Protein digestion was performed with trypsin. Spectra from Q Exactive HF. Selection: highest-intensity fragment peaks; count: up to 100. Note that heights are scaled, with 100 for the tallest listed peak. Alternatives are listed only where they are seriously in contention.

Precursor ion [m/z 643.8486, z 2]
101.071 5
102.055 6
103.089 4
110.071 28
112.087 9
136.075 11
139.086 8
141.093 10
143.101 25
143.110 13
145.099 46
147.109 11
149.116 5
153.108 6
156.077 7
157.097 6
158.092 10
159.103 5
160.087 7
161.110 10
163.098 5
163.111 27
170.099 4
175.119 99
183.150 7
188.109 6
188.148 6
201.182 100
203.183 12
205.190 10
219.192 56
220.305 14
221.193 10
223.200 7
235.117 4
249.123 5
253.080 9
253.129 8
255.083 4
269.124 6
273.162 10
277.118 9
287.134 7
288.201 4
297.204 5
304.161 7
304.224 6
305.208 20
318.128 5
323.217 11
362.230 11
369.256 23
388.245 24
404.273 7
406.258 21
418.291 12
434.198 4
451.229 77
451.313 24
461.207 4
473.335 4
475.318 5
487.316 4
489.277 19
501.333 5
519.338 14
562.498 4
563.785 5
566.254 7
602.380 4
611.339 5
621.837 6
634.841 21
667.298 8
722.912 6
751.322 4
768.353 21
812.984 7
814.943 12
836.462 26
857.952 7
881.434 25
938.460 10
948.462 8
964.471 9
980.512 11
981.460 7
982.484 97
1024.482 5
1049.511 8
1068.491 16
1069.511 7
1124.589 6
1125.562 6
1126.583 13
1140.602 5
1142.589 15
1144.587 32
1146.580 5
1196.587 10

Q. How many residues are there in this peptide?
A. Peptide length = 8 residues.

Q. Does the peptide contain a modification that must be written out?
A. Yes. What should be reported: an iTRAQ 8-plex tag on the N-terminus.

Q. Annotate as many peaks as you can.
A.
y1	175.119
y2	304.161
y3	451.229
y4	566.254
y5	667.298
y6	768.353
y7	881.434
b1	406.258
b2	519.338
b5	836.462
y1-NH3	158.092
y2-NH3	287.134
y3-NH3	434.198
y6-NH3	751.322
b2-H2O	501.333
b3-H2O	602.380
prec-H2O 2+	634.841
int. TTD	318.128
imm E	102.055
imm R-NH3	112.087

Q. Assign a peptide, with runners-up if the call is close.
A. [iTRAQ8plex]-TITTDFER, very high